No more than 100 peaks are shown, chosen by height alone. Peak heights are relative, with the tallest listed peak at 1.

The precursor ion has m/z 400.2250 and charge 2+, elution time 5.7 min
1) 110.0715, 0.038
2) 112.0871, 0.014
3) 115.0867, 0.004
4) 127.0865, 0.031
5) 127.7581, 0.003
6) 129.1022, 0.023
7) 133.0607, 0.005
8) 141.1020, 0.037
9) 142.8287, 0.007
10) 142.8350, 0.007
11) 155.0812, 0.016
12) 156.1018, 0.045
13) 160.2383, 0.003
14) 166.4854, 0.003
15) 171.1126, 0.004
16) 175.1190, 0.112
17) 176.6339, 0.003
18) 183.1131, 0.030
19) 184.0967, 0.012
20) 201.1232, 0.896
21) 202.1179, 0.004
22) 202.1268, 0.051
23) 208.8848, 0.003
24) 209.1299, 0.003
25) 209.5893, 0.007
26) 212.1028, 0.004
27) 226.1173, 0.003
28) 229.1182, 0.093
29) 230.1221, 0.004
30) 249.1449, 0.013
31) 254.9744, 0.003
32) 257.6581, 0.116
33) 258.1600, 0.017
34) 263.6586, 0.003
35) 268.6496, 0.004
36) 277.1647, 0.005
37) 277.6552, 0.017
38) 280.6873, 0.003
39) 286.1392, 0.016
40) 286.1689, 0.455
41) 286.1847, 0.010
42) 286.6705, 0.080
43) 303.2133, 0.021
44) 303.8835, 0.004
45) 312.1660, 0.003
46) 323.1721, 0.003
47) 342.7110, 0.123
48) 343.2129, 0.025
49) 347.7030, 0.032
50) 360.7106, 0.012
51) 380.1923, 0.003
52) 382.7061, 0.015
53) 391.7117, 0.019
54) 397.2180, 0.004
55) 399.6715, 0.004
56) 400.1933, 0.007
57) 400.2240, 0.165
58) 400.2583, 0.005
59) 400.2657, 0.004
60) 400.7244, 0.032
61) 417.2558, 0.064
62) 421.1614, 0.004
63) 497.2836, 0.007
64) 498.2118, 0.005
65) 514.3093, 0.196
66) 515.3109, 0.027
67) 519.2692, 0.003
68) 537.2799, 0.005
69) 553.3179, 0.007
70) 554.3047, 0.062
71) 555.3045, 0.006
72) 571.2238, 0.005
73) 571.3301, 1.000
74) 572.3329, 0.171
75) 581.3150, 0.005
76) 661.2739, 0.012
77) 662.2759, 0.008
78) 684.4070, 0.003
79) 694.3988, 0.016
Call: DIGPNKR
Estimated probability: 99%
Monoisotopic mass: 798.4348 Da
Matched intensity: 90%
Backbone bonds with an ion: 6 of 6
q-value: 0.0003
Organism: Homo sapiens
Precursor neutral mass: 798.435 Da
Order not fixed by the main ion series: none
Peak identities: y1 at 175.1190; y2 at 303.2133; y3 at 417.2558; y4 at 514.3093; y4^2 at 257.6581; y5 at 571.3301; y5^2 at 286.1689; y6^2 at 342.7110; b2 at 229.1182; b3 at 286.1392; y2-NH3 at 286.1847; y4-NH3 at 497.2836; y4-NH3^2 at 249.1449; y5-NH3 at 554.3047; y5-NH3^2 at 277.6552; a2 at 201.1232; precursor-NH3^2 at 391.7117; precursor^2 at 400.2240; internal GP-CO at 127.0865; internal GP at 155.0812; internal IG at 171.1126; internal PN at 212.1028; internal GPNK at 397.2180; R-NH3 immonium at 112.0871; a2 M+1 at 202.1268; b2 M+1 at 230.1221; y4^2 M+1 at 258.1600; y5^2 M+1 at 286.6705; y6^2 M+1 at 343.2129; precursor^2 M+1 at 400.7244; y4 M+1 at 515.3109; y5-NH3 M+1 at 555.3045; y5 M+1 at 572.3329

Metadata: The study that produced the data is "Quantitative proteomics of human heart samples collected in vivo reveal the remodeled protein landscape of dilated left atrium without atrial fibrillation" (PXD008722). Derived from Homo sapiens. Experimental condition: material: right atrium biopsy; clinical group: mitral valve regurgitation; fraction: 7. The peptides result from digestion with trypsin. Acquisition: HCD on Q Exactive.